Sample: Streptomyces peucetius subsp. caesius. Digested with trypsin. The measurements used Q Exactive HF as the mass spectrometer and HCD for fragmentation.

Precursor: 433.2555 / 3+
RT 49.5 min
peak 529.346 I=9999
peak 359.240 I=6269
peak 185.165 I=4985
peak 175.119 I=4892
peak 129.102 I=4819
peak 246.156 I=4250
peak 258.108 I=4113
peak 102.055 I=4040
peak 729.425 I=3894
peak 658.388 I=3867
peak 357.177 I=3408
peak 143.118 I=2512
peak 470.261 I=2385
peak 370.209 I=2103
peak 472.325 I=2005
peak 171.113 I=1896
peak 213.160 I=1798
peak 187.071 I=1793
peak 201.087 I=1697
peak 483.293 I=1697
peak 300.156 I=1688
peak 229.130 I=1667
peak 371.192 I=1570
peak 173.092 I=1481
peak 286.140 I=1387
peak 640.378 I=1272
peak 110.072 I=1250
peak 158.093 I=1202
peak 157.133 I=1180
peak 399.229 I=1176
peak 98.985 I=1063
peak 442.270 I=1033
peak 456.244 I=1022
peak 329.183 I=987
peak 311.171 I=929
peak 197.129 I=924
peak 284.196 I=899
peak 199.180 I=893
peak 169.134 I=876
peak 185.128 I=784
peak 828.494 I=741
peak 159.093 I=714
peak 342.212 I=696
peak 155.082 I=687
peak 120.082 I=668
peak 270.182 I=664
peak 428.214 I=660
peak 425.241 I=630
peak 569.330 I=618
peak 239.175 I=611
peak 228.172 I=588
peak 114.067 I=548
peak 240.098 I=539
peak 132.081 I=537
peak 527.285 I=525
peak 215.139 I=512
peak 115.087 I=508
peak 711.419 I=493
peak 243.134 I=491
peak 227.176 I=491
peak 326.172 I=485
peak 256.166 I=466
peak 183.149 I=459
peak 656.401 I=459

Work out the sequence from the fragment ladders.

A neutral mass of 1296.745 Da follows from the precursor at m/z 433.2555 with charge 3+.

Beginning at water plus a proton (19.018), read the y ions from the C-terminus:
y1 175.119: +156.101 = R
y2 246.156: +71.037 = A
y3 359.240: +113.084 = L/I
y4 472.325: +113.085 = L/I
y5 529.346: +57.021 = G
y6 658.388: +129.042 = E
y7 729.425: +71.037 = A
y8 828.494: +99.069 = V
From the last y ion up to MH+: 469.26 = a stretch that the mass alone does not identify

b ions read from the N-terminal end; the starting point is a proton (1.007):
b2 213.160: +212.153 = perhaps L/I + V (order unknown)
b3 284.196: +71.036 = A
b4 399.229: +115.033 = D
b5 470.261: +71.032 = A
b6 569.330: +99.069 = V

From these steps alone: [212.153 Da]ADAVAEGLLAR. L is written for L/I.

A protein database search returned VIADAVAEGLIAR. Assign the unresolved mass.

VI weighs 212.152, for the gap of 212.153.
The whole peptide comes to 1296.740 Da, against 1296.745 measured.

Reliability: 99%
Fragment matches: 175.119 is y1 | 246.156 is y2 | 359.240 is y3 | 472.325 is y4 | 529.346 is y5 | 658.388 is y6 | 729.425 is y7 | 828.494 is y8 | 213.160 is b2 | 284.196 is b3 | 399.229 is b4 | 470.261 is b5 | 569.330 is b6 | 158.093 is y1-NH3 | 229.130 is y2-NH3 | 342.212 is y3-NH3 | 711.419 is y7-H2O | 185.165 is a2 | 143.118 is internal AV-CO | 157.133 is internal IA-CO | 171.113 is internal AV | 173.092 is internal AE-CO | 185.128 is internal IA | 187.071 is internal AD | 199.180 is internal LI-CO | 201.087 is internal AE | 227.176 is internal LI | 258.108 is internal ADA | 286.140 is internal DAV | 300.156 is internal IAD | 357.177 is internal ADAV | 371.192 is internal IADA | 102.055 is imm E